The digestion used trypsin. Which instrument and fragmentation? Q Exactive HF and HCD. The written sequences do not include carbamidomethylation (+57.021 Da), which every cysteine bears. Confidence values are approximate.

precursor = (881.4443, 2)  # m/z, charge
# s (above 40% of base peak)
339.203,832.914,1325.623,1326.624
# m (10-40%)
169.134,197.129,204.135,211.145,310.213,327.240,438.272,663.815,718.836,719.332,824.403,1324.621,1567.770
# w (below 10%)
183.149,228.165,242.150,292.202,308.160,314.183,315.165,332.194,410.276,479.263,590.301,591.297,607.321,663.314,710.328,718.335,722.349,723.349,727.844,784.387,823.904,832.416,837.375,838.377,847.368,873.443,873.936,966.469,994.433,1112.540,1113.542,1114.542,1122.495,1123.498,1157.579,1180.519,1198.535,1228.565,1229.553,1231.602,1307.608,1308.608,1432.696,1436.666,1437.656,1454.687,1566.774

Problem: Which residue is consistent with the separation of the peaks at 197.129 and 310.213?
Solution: Delta = 113.084; match: leucine or isoleucine (L/I) (residue mass 113.084).

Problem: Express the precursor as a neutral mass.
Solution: Applying (m/z − 1.00728) × 2 yields 1760.874 Da.

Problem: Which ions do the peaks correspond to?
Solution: 169.134 [a2], 197.129 [b2], 204.135 [y2], 292.202 [b3-18], 310.213 [b3], 314.183 [y3-18], 315.165 [y3-17], 332.194 [y3], 339.203 [internal PLQ], 410.276 [a4], 438.272 [b4], 479.263 [y4], 607.321 [y5], 718.335 [y12-17^2+], 722.349 [y6], 837.375 [y7], 1112.540 [y9], 1324.621 [y11]

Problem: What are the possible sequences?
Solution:
#1 VPLQPDFKDDQFQGK 99%

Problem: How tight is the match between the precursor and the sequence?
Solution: The deviation from the calculated m/z of 881.4440 is +0.4 ppm.

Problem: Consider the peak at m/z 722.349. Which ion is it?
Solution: The peak at m/z 722.349 is assigned to y6, which represents the last 6 residues (DQFQGK), charge 1+.

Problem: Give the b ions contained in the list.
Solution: b2, b3 and b4.

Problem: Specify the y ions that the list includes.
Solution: y2, y3, y4, y5, y6, y7, y9 and y11.